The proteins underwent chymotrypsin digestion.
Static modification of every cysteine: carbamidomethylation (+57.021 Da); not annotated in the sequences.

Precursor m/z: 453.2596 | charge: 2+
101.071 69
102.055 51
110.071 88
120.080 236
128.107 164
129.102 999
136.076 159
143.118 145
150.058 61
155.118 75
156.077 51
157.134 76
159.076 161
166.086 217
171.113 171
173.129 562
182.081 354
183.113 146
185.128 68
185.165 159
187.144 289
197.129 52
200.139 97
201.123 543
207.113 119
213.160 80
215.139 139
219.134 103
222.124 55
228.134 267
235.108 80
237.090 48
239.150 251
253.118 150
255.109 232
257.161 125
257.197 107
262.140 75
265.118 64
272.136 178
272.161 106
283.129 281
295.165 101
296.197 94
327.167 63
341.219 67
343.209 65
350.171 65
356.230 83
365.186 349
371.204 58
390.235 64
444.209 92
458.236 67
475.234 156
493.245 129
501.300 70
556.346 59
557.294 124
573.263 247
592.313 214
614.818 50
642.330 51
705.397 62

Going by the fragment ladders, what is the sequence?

Converting the precursor at m/z 453.2596 (2+) to neutral mass gives 904.505 Da.

Reading from the C-terminal end, the y series starts at water plus a proton (19.018):
y1 150.058: +131.040 = M
y2 237.090: +87.032 = S
y3 365.186: +128.096 = K
y4 493.245: +128.059 = Q
y5 592.313: +99.068 = V
y6 705.397: +113.084 = L/I
MH+ - last y ion: 200.11 = a gap consistent with L/I + S, or T + V

Putting the steps together: {200.11}LVQKSM. This is not a full sequence. L stands for leucine or isoleucine, which have the same mass.

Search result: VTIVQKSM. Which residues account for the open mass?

- VT: calculated 200.116, observed 200.11
The peptide's calculated mass is 904.505 Da.

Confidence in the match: 99%
Marked peaks:
| m/z | ion |
|---|---|
| 101.07 | immonium Q |
| 150.06 | y(1) |
| 173.13 | a(2) |
| 183.11 | b(2)-H2O |
| 201.12 | b(2) |
| 237.09 | y(2) |
| 296.20 | b(3)-H2O |
| 341.22 | internal IVQ |
| 356.23 | internal VQK |
| 365.19 | y(3) |
| 475.23 | y(4)-H2O |
| 493.25 | y(4) |
| 592.31 | y(5) |
| 705.40 | y(6) |